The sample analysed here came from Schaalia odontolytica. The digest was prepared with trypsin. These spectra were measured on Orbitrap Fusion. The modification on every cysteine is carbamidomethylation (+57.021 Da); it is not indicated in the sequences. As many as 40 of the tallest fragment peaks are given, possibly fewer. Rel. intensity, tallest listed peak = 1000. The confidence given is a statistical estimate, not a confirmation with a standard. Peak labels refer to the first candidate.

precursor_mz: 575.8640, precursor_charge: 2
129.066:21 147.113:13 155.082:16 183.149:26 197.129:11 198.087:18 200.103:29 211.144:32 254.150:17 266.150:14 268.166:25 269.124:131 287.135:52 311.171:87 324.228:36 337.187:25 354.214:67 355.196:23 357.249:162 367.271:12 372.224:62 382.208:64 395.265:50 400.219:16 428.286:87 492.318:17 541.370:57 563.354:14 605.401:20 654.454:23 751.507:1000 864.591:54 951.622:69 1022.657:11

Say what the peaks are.
ion	m/z
y1 +K	147.113
y3 +PI	357.249
y4 +A	428.286
y5 +I	541.370
y6 +I	654.454
y7 +P	751.507
y8 +I	864.591
y9 +S	951.622
y10 +A	1022.657
b2 +AG	129.066
b3 +A	200.103
b4 +S	287.135
b5 +I	400.219
b4-18	269.124
b5-18	382.208
a5	372.224
internal-IP-28	183.149
internal-IP	211.144
internal-IPI	324.228
internal-PIIA	395.265
internal-PIIAP	492.318
internal-PIIAPI	605.401

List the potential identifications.
AGASIPIIAPIK 99%

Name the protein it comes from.
TonB-dependent receptor (APY09_02705, A0A0V8RZD2), residues 852 to 863 (other genes whose proteins hold it: 2).